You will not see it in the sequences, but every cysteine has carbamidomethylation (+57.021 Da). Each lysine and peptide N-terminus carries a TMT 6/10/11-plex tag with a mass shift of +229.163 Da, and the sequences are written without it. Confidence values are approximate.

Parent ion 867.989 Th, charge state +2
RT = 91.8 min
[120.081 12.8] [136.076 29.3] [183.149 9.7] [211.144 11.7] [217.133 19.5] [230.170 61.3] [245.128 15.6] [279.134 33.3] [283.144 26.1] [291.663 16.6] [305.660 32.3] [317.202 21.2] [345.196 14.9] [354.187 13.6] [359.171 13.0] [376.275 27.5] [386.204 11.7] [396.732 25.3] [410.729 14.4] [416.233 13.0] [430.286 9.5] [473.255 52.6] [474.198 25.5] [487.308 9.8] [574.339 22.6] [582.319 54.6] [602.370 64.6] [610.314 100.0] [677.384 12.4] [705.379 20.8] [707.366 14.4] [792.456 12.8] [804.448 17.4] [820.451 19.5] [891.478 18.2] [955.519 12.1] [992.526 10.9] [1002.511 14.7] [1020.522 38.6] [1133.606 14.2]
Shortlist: {"SLGSMVSEIPEK": "high"}
Formula: C70[13C]8H133N15[15N]2O24S | Matched intensity: 38% | Bonds covered: 10 of 11 | Cleavage: one end was not made by the enzyme
Assigned peaks:
[120.081 12.8] [unknown] [136.076 29.3] [unknown] [183.149 9.7] [unknown] [211.144 11.7] [unknown] [217.133 19.5] [unknown] [230.170 61.3] [tag ion] [245.128 15.6] [unknown] [279.134 33.3] [unknown] [283.144 26.1] [unknown] [291.663 16.6] [unknown] [305.660 32.3] [unknown] [317.202 21.2] [b1+] [345.196 14.9] [unknown] [354.187 13.6] [unknown] [359.171 13.0] [unknown] [376.275 27.5] [y1+] [386.204 11.7] [unknown] [396.732 25.3] [unknown] [410.729 14.4] [unknown] [416.233 13.0] [unknown] [430.286 9.5] [b2+] [473.255 52.6] [unknown] [474.198 25.5] [unknown] [487.308 9.8] [b3+] [574.339 22.6] [b4+] [582.319 54.6] [unknown] [602.370 64.6] [y3+] [610.314 100.0] [unknown] [677.384 12.4] [a5+] [705.379 20.8] [b5+] [707.366 14.4] [unknown] [792.456 12.8] [unknown] [804.448 17.4] [b6+] [820.451 19.5] [unknown] [891.478 18.2] [b7+] [955.519 12.1] [unknown] [992.526 10.9] [a8+] [1002.511 14.7] [b8-H2O+] [1020.522 38.6] [b8+] [1133.606 14.2] [b9+]

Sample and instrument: Sample source (organism): Mus musculus. Sample conditions: material: jejunal tissue. Proteolysis was carried out with trypsin. Data were collected with HCD fragmentation on Orbitrap Fusion Lumos.